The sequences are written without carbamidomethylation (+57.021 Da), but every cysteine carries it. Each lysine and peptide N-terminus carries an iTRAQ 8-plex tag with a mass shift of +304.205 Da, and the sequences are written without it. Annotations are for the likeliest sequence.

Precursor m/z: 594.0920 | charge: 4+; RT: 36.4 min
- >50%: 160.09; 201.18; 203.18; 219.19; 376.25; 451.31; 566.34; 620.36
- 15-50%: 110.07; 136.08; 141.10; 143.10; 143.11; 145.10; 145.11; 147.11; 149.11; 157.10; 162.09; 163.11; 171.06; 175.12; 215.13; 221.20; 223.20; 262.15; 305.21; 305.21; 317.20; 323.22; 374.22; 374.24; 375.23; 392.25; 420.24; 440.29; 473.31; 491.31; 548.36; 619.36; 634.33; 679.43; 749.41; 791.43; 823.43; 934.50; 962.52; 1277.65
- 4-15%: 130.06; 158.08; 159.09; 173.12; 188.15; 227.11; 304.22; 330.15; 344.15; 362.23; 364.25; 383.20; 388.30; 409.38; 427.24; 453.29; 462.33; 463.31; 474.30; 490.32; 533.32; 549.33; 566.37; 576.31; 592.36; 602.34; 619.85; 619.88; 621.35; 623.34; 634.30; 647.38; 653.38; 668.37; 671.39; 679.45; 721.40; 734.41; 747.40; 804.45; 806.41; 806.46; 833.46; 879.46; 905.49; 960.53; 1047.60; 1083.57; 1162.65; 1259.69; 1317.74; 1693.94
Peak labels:
  451.31 y1
  566.34 y2
  679.43 y3
  392.25 b1
  491.31 b2
  620.36 b3
  749.41 b4
  806.41 b5
  791.43 b9^2+
  473.31 b2-H2O
  602.34 b3-H2O
  364.25 a1
  463.31 a2
  592.36 a3
  721.40 a4
Possible sequences:
1. SVEEGKIDDILDK [almost certain]
Formula: C83[13C]21H177N24[15N]3O34; Error: -7.5 ppm; Bonds covered: 9 of 12; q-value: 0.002; Source protein: Synapse-associated protein 1 (Syap1, Q9D5V6); Location: 100-112; Neutral mass: 2372.339 Da

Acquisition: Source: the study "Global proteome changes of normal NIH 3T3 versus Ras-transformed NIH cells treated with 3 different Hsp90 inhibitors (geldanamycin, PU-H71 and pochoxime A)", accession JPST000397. The sample under study is from Mus musculus. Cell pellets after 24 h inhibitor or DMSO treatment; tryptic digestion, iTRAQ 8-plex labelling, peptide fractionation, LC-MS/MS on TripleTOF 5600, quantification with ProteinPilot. Conditions of this sample: material: cultured fibroblast cells; time: 24 h treatment; medium: DMEM with 10% fetal bovine serum; mixed in run: normal NIH-3T3 and Ras-transformed NIH-3T3 cells treated with vehicle (DMSO), geldanamycin, PU-H71 or pochoxime A. The proteins were cleaved with trypsin. The mass spectrometer used for acquisition was TripleTOF 5600.